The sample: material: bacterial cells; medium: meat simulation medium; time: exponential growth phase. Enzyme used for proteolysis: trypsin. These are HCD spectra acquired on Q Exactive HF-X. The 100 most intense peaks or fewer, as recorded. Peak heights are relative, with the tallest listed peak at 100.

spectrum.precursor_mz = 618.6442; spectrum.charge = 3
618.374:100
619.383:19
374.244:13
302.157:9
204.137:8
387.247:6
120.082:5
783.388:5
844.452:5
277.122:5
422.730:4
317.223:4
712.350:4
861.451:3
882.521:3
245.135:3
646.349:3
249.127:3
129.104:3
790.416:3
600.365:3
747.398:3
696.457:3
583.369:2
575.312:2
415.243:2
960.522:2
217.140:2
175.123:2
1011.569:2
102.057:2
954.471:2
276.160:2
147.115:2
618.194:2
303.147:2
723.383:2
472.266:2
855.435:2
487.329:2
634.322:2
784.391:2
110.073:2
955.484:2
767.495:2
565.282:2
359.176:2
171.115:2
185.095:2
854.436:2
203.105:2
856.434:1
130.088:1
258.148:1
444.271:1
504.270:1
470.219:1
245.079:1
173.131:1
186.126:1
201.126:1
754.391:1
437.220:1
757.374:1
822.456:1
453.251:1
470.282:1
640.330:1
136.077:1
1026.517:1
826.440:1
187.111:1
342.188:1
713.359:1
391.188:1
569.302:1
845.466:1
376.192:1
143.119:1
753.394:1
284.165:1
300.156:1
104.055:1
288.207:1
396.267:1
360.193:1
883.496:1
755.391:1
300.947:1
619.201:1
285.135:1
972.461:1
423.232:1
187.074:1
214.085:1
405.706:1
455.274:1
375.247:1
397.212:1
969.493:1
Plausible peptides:
* HFGGALGTSGSVAFQFDR [fairly confident, 90%]
Mods: none
Chemical formula: C83H120N24O25
Theoretical neutral mass: 1852.8856 Da
Precursor error: +13.5 ppm
Intensity explained: 10%
Backbone bonds with an ion: 11 of 17
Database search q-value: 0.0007
Precursor neutral mass: 1852.911 Da
Interpreted peaks:
imm(H)	110.073
imm(F)	120.082
y1	175.123
b2	285.135
b9-H2O^2	405.706
y3	437.220
b5	470.219
y4	565.282
b7	640.330
y5	712.350
y5 M+1	713.359
y6	783.388
y6 M+1	784.391
b11-H2O	954.471
y8	969.493
b11	972.461
y9	1026.517